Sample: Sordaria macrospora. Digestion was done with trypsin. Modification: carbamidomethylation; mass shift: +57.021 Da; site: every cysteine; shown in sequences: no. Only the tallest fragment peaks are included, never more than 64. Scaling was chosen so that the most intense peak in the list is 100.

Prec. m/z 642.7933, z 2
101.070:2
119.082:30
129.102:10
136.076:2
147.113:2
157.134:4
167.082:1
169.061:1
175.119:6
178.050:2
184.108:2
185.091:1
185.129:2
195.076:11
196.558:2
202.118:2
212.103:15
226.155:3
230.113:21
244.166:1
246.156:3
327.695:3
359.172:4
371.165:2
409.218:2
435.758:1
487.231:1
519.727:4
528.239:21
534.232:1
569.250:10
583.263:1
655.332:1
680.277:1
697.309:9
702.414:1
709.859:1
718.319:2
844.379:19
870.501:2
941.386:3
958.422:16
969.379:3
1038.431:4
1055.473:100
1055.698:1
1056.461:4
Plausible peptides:
1. TQPNFQCYAR (0.99)
Modified residues: only the fixed ones | Formula: C55H81N17O17S | Bond coverage: 8 of 9 | Taxon: Sordaria macrospora
Labelled peaks: 101.070 (imm. Q) | 136.076 (imm. Y) | 175.119 (y1) | 202.118 (a2) | 212.103 (b2-H2O) | 230.113 (b2) | 246.156 (y2) | 359.172 (internal PNF) | 409.218 (y3) | 487.231 (internal QPNF) | 519.727 (y8-NH3(2+)) | 528.239 (y8(2+)) | 569.250 (y4) | 680.277 (y5-NH3) | 697.309 (y5) | 844.379 (y6) | 941.386 (y7-NH3) | 958.422 (y7) | 1055.473 (y8)